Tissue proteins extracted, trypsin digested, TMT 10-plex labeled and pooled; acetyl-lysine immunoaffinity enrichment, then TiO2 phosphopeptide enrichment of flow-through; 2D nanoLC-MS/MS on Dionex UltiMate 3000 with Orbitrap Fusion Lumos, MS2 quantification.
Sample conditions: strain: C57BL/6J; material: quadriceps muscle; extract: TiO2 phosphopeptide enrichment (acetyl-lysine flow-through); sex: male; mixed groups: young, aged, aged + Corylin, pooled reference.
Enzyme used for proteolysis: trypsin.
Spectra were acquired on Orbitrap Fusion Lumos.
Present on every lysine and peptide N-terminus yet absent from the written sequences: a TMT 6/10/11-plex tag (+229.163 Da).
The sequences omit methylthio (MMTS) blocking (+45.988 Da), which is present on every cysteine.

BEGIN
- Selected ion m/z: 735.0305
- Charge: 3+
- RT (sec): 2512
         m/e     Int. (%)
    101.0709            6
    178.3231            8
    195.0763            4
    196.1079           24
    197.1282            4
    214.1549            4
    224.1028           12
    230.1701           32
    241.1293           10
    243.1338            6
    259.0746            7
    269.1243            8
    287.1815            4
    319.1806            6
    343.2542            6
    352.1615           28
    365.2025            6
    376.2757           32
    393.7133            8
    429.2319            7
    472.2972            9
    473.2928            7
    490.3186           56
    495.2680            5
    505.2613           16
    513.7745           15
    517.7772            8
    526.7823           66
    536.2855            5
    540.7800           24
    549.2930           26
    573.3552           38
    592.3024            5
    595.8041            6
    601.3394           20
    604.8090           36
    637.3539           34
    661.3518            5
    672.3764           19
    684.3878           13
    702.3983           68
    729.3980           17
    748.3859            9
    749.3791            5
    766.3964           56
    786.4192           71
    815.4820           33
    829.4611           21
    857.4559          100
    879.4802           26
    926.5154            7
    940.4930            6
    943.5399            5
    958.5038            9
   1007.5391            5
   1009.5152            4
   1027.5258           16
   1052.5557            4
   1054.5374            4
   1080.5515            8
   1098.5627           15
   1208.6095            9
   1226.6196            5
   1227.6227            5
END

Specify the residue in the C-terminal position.
K, lysine.

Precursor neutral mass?
2202.070 Da, the result of (m/z minus 1.00728) times 3.

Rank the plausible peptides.
LEEAGGATS[+79.9663]AQIEM[+15.9949]NK
Reliability: 0.95

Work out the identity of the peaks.
b7	857.4559
b6	786.4192
y4-CH4SO	702.3983
y4	766.3964
y2	490.3186
y3-CH4SO	573.3552
y3	637.3539
y5-CH4SO	815.4820
y1	376.2757
cleaved tag	230.1701
y5	879.4802
a7	829.4611
b3	601.3394
b4	672.3764
b5	729.3980
b9-H3PO4	1027.5258
b10-H3PO4	1098.5627
y4-H2O	748.3859
b2	472.2972
b8	958.5038
y2-NH3	473.2928
b8-H2O	940.4930
b1	343.2542
y3(2+)	319.1806
IE internal	243.1338
imm Q	101.0709
y6-CH4SO	943.5399
y6-H2O(2+)	495.2680
b11-H3PO4 isotope	1227.6227
b11-H3PO4	1226.6196
y6	1007.5391
y3-CH4SO(2+)	287.1815

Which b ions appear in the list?
b1, b2, b3, b4, b5, b6, b7 and b8.

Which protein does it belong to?
Myosin-2 (Myh2, G3UW82), residues 1157 to 1172 (shared; other genes: 2).

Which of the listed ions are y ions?
y1, y2, y3, y4, y5 and y6.

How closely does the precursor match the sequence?
The calculated m/z is 735.0288, so the error is +2.3 ppm.